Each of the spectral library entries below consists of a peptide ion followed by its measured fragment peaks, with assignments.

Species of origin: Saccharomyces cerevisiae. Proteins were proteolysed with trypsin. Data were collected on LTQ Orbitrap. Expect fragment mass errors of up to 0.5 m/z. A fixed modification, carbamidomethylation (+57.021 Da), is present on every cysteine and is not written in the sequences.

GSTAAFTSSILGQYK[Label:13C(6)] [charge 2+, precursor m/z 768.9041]
<pre>
'310.33','157'
'438.50','87'
'495.31','999'
'499.40','107'
'517.21','91' b6-H2O
'535.35','101' b6
'600.49','97'
'613.28','93'
'614.36','384' y5
'618.28','154' b7-H2O
'654.43','102'
'687.63','191'
'696.50','102'
'705.33','164' b8-H2O
'723.43','115' b8
'724.44','126'
'725.56','93'
'727.57','166' y6
'729.32','79'
'732.97','119'
'733.77','83'
'737.44','94'
'738.12','135'
'739.97','79'
'741.18','137'
'742.13','174'
'743.51','95'
'746.26','162'
'747.34','113'
'749.35','175'
'750.41','701'
'751.26','789'
'752.57','248'
'753.38','179'
'754.37','234'
'755.38','250'
'756.52','324'
'757.52','114'
'758.88','257'
'759.49','118'
'760.17','179' precursor-H2O++
'814.58','318' y7
'836.45','112'
'850.65','108'
'887.34','189'
'901.47','280' y8
'905.39','139' b10-H2O
'911.32','77'
'923.38','218' b10
'1002.59','519' y9
'1006.34','246'
'1024.53','410'
'1041.93','125'
'1042.59','389'
'1081.48','138'
'1099.52','124'
'1131.76','75' y10-H2O
'1148.97','120'
'1149.75','295' y10
'1209.66','174'
'1220.54','112' y11
'1227.04','102'
'1227.68','228'
'1390.60','168'
</pre>
Certainty: firm

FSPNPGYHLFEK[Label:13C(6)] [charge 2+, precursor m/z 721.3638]
<pre>
'212.18','20'
'423.32','17'
'446.14','18'
'499.04','46'
'537.26','11'
'542.31','15'
'555.76','18'
'594.89','11'
'595.73','91' y10-H2O++ or y10-NH3++
'603.12','55'
'604.34','999' y10++
'605.01','66'
'612.43','13'
'639.05','21'
'648.08','70' y11++
'650.39','17'
'652.91','59'
'676.32','11'
'677.60','14'
'678.58','25'
'679.55','42' y5
'684.42','26'
'688.61','11'
'690.55','20'
'692.20','22'
'695.98','16'
'697.36','53'
'698.61','31'
'699.60','22'
'700.54','27'
'701.48','22'
'702.30','47'
'703.32','182'
'704.02','65'
'704.63','15'
'705.24','47'
'706.21','48'
'706.85','31'
'707.76','49'
'708.70','63'
'709.89','105'
'711.29','111'
'712.44','677' precursor-H2O++
'735.17','18'
'742.07','14'
'746.77','11'
'792.34','48'
'802.11','12'
'842.34','13'
'900.52','12'
'905.39','19'
'995.67','36' b9-H2O
'996.57','386' y8
'997.70','34' y8 iso1
'1019.58','17'
'1033.54','22'
'1061.54','11'
'1110.70','25' y9
'1121.71','12'
'1166.64','14'
'1206.96','17'
'1207.67','35' y10
'1277.39','11'
'1295.67','12'
</pre>
Certainty: firm